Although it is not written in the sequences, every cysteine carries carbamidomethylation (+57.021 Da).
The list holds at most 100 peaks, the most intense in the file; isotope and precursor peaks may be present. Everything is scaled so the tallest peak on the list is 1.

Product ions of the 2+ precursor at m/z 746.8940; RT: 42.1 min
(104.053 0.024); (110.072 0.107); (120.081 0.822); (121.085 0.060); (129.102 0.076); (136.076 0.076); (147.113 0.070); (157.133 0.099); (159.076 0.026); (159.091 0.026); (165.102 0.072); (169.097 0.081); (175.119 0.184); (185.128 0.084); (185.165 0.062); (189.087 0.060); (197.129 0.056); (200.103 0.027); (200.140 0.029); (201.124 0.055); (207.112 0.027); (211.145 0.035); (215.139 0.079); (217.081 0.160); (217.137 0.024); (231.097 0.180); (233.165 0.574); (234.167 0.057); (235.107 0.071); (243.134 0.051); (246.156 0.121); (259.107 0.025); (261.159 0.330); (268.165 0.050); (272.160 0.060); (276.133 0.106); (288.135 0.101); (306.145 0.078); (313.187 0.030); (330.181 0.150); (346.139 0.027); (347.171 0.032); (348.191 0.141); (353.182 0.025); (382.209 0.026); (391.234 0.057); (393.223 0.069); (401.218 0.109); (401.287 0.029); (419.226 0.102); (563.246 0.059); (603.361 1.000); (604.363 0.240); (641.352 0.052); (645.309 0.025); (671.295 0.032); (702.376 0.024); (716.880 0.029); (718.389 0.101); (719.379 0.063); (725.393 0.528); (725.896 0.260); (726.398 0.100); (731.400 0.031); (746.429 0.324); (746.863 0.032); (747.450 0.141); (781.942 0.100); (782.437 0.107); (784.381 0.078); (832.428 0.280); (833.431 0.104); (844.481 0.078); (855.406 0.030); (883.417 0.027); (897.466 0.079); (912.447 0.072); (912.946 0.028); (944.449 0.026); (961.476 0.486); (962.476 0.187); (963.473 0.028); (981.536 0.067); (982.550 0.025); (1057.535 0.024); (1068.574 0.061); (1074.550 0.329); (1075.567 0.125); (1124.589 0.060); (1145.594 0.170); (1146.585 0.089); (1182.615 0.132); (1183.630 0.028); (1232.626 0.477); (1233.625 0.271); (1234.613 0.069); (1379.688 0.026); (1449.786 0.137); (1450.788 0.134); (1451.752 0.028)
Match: IFSALENDPLFAR (0.99)
Calculated mass: 1491.7722 Da; Mass error: +0.8 ppm; Bonds covered: 11 of 12; Taxon: Homo sapiens; Order not fixed by the main ion series: P9-L10
Labelled peaks: 120.081 (immonium F), 121.085 (immonium F isotope), 157.133 (int(AL-CO)), 159.076 (int(SA)), 175.119 (y1), 185.128 (int(AL)), 207.112 (int(FS-CO)), 211.145 (int(PL)), 215.139 (int(LE-CO)), 233.165 (a2), 234.167 (a2 isotope), 235.107 (int(FS)), 243.134 (int(LE)), 246.156 (y2), 261.159 (b2), 272.160 (int(SAL)), 288.135 (int(FSA-H2O)), 306.145 (int(FSA)), 330.181 (b3-H2O), 348.191 (b3), 391.234 (a4), 393.223 (y3), 401.218 (b4-H2O), 419.226 (b4), 603.361 (y5), 604.363 (y5 isotope), 718.389 (y6), 832.428 (y7), 833.431 (y7 isotope), 944.449 (y8-NH3), 961.476 (y8), 962.476 (y8 isotope), 963.473 (y8 2nd isotope), 1057.535 (y9-NH3), 1074.550 (y9), 1145.594 (y10), 1232.626 (y11), 1233.625 (y11 isotope), 1379.688 (y12)

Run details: The analysed material came from Homo sapiens. The sample: run type: fraction series; strain: Hep3B; material: cells; health: hepatocellular carcinoma; method: Q Exactive, data-dependent LC-MS/MS; fraction: fraction 13. Peptides were fragmented with HCD.